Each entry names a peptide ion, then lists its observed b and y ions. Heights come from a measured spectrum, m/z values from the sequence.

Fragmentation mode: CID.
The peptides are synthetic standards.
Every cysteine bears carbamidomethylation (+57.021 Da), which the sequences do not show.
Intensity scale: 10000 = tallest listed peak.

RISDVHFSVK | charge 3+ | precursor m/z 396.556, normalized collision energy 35
(147.113, 262) "y1"
(167.110, 10) "y3++"
(246.181, 43) "y2"
(270.192, 15) "b2"
(286.164, 11) "b5++"
(309.174, 1272) "y5++"
(333.213, 206) "y3"
(354.693, 933) "b6++"
(357.224, 16) "b3"
(358.708, 10000) "y6++"
(428.227, 368) "b7++"
(459.738, 16) "y8++"
(472.251, 6611) "b4"
(480.282, 1467) "y4"
(516.280, 40) "y9++"
(521.277, 238) "b9++"
(571.320, 784) "b5"
(617.341, 243) "y5"
(708.379, 73) "b6"
(716.409, 4) "y6"
(831.436, 1) "y7"
(855.447, 1) "b7"
(918.468, 8) "y8"
(942.479, 3) "b8"

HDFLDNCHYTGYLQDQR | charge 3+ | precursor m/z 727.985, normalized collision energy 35
(253.093, 1665) "b2"
(257.126, 91) "b4++"
(303.178, 4531) "y2"
(330.177, 63) "y5++"
(400.162, 718) "b3"
(418.204, 443) "y3"
(440.220, 93) "y7++"
(451.677, 262) "b7++"
(490.743, 207) "y8++"
(513.246, 570) "b4"
(520.206, 3616) "b8++"
(546.263, 1205) "y4"
(572.275, 270) "y9++"
(601.738, 3367) "b9++"
(628.273, 3442) "b5"
(640.805, 1515) "y10++"
(652.262, 2037) "b10++"
(659.347, 1714) "y5"
(680.772, 1163) "b11++"
(720.820, 265) "y11++"
(742.315, 1125) "b6"
(762.304, 2168) "b12++"
(777.841, 4207) "y12++"
(818.846, 1704) "b13++"
(822.410, 931) "y6"
(835.355, 1730) "y13++"
(879.432, 3713) "y7"
(882.875, 1498) "b14++"
(891.897, 2086) "y14++"
(902.346, 2046) "b7"
(940.389, 10000) "b15++"
(965.431, 8491) "y15++"
(980.480, 6567) "y8"
(1004.418, 765) "b16++"
(1022.945, 5747) "y16++"
(1039.405, 900) "b8"
(1143.543, 2386) "y9"
(1202.468, 273) "b9"
(1280.602, 485) "y10"
(1303.516, 146) "b10"
(1360.537, 75) "b11"
(1440.632, 46) "y11"
(1523.601, 113) "b12"

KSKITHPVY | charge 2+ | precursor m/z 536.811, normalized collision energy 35
(182.081, 130) "y1"
(216.134, 181) "b2"
(229.160, 4) "b4++"
(258.134, 14) "y4++"
(281.150, 225) "y2"
(344.229, 146) "b3"
(348.214, 75) "b6++"
(365.200, 16) "y6++"
(378.202, 2729) "y3"
(396.740, 563) "b7++"
(429.248, 185) "y7++"
(446.274, 10000) "b8++"
(457.313, 254) "b4"
(472.764, 480) "y8++"
(515.261, 485) "y4"
(558.361, 277) "b5"
(616.309, 467) "y5"
(695.420, 4421) "b6"
(729.393, 429) "y6"
(792.473, 129) "b7"
(857.488, 388) "y7"
(891.541, 160) "b8"
(944.520, 1577) "y8"

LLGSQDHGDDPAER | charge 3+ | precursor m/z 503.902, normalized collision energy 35
(175.119, 14) "y1"
(227.175, 753) "b2"
(236.629, 34) "y4++"
(284.197, 22) "b3"
(304.162, 2) "y2"
(371.229, 20) "b4"
(375.199, 16) "y3"
(376.190, 14) "b7++"
(380.167, 1) "y7++"
(404.701, 6) "b8++"
(448.696, 41) "y8++"
(462.215, 32) "b9++"
(472.251, 389) "y4"
(499.287, 1) "b5"
(519.728, 217) "b10++"
(568.254, 2) "b11++"
(570.239, 53) "y10++"
(587.278, 43) "y5"
(603.773, 6) "b12++"
(613.755, 132) "y11++"
(614.314, 132) "b6"
(642.266, 10000) "y12++"
(668.294, 15) "b13++"
(698.808, 893) "y13++"
(702.305, 9) "y6"
(751.373, 4) "b7"
(759.327, 39) "y7"
(808.395, 3) "b8"
(896.386, 9) "y8"
(923.422, 1) "b9"
(1038.449, 7) "b10"

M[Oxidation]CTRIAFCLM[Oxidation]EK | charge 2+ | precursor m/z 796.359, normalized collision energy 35
(276.155, 470) "y2"
(308.073, 464) "b2"
(375.175, 350) "b6++"
(409.121, 530) "b3"
(422.191, 406) "y6++"
(423.191, 2883) "y3"
(457.709, 806) "y7++"
(528.725, 10000) "b8++"
(536.275, 1785) "y4"
(565.222, 713) "b4"
(585.267, 1293) "b9++"
(592.302, 235) "y9++"
(642.826, 927) "y10++"
(658.785, 1409) "b10++"
(678.306, 2402) "b5"
(696.305, 2788) "y5"
(723.306, 4111) "b11++"
(749.343, 5532) "b6"
(843.374, 2742) "y6"
(896.412, 4995) "b7"
(914.411, 1536) "y7"
(1027.495, 1099) "y8"
(1056.442, 2000) "b8"
(1169.526, 4985) "b9"
(1183.596, 215) "y9"
(1284.644, 339) "y10"
(1316.562, 2019) "b10"
(1444.675, 63) "y11"
(1445.604, 2010) "b11"

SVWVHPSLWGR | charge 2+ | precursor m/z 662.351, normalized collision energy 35
(187.108, 44) "b2"
(232.140, 64) "y2"
(305.161, 39) "b5++"
(358.198, 262) "y6++"
(373.187, 1844) "b3"
(397.203, 66) "b7++"
(418.220, 489) "y3"
(426.727, 1556) "y7++"
(453.745, 56) "b8++"
(472.255, 1225) "b4"
(476.262, 544) "y8++"
(531.304, 480) "y4"
(569.301, 5459) "y9++"
(575.296, 286) "b10++"
(609.314, 3633) "b5"
(618.336, 866) "y5"
(618.835, 528) "y10++"
(706.367, 172) "b6"
(715.389, 10000) "y6"
(793.399, 141) "b7"
(852.448, 6250) "y7"
(906.483, 288) "b8"
(951.516, 1476) "y8"
(1092.562, 291) "b9"
(1137.595, 446) "y9"
(1149.584, 476) "b10"